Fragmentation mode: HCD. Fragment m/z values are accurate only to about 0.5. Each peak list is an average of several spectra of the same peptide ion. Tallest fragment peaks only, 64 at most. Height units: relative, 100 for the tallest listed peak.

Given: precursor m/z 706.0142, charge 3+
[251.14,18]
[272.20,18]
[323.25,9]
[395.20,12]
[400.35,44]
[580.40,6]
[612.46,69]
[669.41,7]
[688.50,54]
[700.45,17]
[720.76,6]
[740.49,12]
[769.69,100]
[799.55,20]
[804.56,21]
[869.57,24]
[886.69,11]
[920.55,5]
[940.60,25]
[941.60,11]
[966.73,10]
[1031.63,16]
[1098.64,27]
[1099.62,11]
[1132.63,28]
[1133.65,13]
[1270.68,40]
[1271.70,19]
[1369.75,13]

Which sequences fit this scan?
LAC(cam)SFPAVGDSAAAWPDKPR [99%]

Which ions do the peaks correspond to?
{"272.20": "y_2", "400.35": "y_3", "612.46": "y_5", "700.45": "parent-H2O^3+", "720.76": "y_14^2+", "769.69": "y_15^2+", "869.57": "y_7", "886.69": "y_17^2+", "940.60": "y_8", "941.60": "y_8 13C", "966.73": "y_18^2+", "1098.64": "y_10", "1099.62": "y_10 13C", "1270.68": "y_12", "1271.70": "y_12 13C", "1369.75": "y_13"}

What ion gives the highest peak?
You are looking at y_15^2+ at m/z 769.69, which corresponds to the last 15 residues (PAVGDSAAAWPDKPR), charge 2+.